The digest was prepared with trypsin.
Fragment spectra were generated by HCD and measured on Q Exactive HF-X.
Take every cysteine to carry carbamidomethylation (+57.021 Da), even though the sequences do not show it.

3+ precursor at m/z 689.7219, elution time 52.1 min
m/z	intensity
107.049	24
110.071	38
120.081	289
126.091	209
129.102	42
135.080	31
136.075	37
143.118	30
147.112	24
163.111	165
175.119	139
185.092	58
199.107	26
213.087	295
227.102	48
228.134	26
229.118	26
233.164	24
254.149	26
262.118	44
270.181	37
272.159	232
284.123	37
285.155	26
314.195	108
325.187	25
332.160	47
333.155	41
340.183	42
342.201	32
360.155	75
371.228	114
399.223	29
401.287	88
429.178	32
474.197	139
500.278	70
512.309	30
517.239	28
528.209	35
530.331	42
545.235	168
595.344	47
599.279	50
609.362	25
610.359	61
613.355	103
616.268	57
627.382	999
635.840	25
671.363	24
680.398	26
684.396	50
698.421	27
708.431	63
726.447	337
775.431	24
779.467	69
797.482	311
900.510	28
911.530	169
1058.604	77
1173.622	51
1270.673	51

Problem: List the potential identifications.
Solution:
1) TK[+42.0106]VELLAPDFNAVPELLR: near certain, 99%

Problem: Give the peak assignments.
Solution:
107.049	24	unassigned
110.071	38	unassigned
120.081	289	immonium F
126.091	209	immonium K(ac)-NH3
129.102	42	unassigned
135.080	31	unassigned
136.075	37	unassigned
143.118	30	immonium K(ac)
147.112	24	unassigned
163.111	165	unassigned
175.119	139	y(1)
185.092	58	internal PD-CO
199.107	26	internal PE-CO
213.087	295	internal PD
227.102	48	internal PE
228.134	26	unassigned
229.118	26	internal VE
233.164	24	unassigned
254.149	26	b(2)-H2O
262.118	44	internal FN
270.181	37	internal K[+42.0106]V
272.159	232	b(2)
284.123	37	internal APD
285.155	26	internal NAV
314.195	108	y(5)²⁺
325.187	25	unassigned
332.160	47	unassigned
333.155	41	internal FNA
340.183	42	unassigned
342.201	32	internal VEL
360.155	75	internal PDF
371.228	114	b(3)
399.223	29	internal K[+42.0106]VE
401.287	88	y(3)
429.178	32	unassigned
474.197	139	internal PDFN
500.278	70	b(4)
512.309	30	y(4)-H2O
517.239	28	unassigned
528.209	35	unassigned
530.331	42	y(4)
545.235	168	internal PDFNA
595.344	47	b(5)-H2O
599.279	50	unassigned
609.362	25	y(5)-H2O
610.359	61	y(5)-NH3
613.355	103	b(5)
616.268	57	unassigned
627.382	999	y(5)
635.840	25	b(11)²⁺
671.363	24	b(12)²⁺
680.398	26	unassigned
684.396	50	unassigned
698.421	27	unassigned
708.431	63	b(6)-H2O
726.447	337	b(6)
775.431	24	y(14)-H2O²⁺
779.467	69	b(7)-H2O
797.482	311	b(7)
900.510	28	unassigned
911.530	169	y(8)
1058.604	77	y(9)
1173.622	51	y(10)
1270.673	51	b(11)

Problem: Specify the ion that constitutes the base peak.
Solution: m/z 627.382 is labelled y(5), which refers to the last 5 residues (PELLR), charge 1+.

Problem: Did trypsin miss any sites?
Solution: Zero missed sites.

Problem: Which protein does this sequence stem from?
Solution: Lipoyl synthase (lipA, Q9S2P2), residues 156 to 173.

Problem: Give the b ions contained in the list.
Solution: b2, b3, b4, b5, b6, b7, b11 and b12.